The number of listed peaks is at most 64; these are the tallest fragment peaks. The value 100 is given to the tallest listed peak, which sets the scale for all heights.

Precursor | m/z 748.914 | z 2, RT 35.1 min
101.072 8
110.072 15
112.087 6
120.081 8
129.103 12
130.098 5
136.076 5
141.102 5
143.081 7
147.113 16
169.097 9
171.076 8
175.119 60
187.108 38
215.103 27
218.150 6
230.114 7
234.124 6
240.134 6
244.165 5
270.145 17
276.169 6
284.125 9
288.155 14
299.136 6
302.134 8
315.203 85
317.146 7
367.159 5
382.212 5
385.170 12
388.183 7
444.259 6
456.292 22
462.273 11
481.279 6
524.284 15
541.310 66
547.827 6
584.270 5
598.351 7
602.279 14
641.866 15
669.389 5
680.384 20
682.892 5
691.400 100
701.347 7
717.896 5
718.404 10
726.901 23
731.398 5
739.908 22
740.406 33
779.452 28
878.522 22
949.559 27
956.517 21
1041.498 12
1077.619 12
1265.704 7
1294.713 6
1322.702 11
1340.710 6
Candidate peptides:
1. DVSTQAVVRPPATR 0.99
Chemical formula: C63H109N21O21
Theoretical neutral mass: 1495.8107 Da
Intensity explained: 70%
Bonds covered: 10 of 13
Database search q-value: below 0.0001
Fragment assignments: y1 at 175.119; y2 at 276.169; y4 at 444.259; y5 at 541.310; y10++ at 547.827; y11++ at 598.351; y12++ at 641.866; y13++ at 691.400; b2 at 215.103; b3 at 302.134; b6 at 602.279; b7 at 701.347; b9 at 956.517; b13 at 1322.702; y5-NH3 at 524.284; y6-NH3 at 680.384; y7-NH3 at 779.452; y8-NH3 at 878.522; y9-NH3 at 949.559; y10-NH3 at 1077.619; y12-NH3 at 1265.704; y13-NH3++ at 682.892; b3-H2O at 284.125; b4-H2O at 385.170; b6-H2O at 584.270; a2 at 187.108; a13 at 1294.713; precursor-H2O++ at 739.908; precursor-NH3++ at 740.406; int PA-CO at 141.102; int PA at 169.097; int TQ at 230.114; int PAT at 270.145; int VST at 288.155; int STQ-H2O at 299.136; int STQ at 317.146; int STQA at 388.183; Q immonium at 101.072; R-NH3 immonium at 112.087

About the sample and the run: Sampled organism(s): Drosophila melanogaster. Proteolysis was carried out with trypsin. Recorded with HCD fragmentation (instrument: Q Exactive).